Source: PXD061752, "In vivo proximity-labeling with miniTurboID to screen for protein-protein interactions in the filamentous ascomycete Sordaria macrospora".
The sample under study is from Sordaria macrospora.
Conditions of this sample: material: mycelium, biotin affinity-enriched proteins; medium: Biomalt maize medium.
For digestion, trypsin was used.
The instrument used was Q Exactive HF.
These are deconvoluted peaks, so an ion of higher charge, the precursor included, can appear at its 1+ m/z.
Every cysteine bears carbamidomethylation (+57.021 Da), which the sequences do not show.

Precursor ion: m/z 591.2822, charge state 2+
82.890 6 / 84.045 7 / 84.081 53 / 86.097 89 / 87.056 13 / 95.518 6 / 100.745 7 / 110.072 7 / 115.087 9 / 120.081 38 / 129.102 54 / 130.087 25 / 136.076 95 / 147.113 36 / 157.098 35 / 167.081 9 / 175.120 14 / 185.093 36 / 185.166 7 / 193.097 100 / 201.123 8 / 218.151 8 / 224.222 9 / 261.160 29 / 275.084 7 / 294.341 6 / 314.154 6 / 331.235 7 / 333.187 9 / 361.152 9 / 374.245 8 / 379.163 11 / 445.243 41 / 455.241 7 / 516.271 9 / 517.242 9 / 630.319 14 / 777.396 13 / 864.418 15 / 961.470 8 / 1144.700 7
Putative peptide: GYPSFNAPSNK
Confidence: 0.99
Other possibilities: none
Mods: none
Chemical formula: C53H76N14O17
Precursor mass error: -1.2 ppm
Cleavages seen: 8 of 10
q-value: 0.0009
Protein's organism: Sordaria macrospora
Neutral mass: 1180.550 Da
Order taken from the database: G1-Y2, P8-S9
Annotation: 147.113 [y_1 +K], 261.160 [y_2 +N], 445.243 [y_4 +PS], 516.271 [y_5 +A], 630.319 [y_6 +N], 777.396 [y_7 +F], 864.418 [y_8 +S], 961.470 [y_9 +P], 129.102 [y_1-H2O], 130.087 [y_1-NH3], 193.097 [a_2], 157.098 [int PS-CO], 167.081 [int PS-H2O], 185.093 [int PS], 517.242 [int PSFNA], 84.081 [immonium K-NH3], 87.056 [immonium N], 120.081 [immonium F], 136.076 [immonium Y]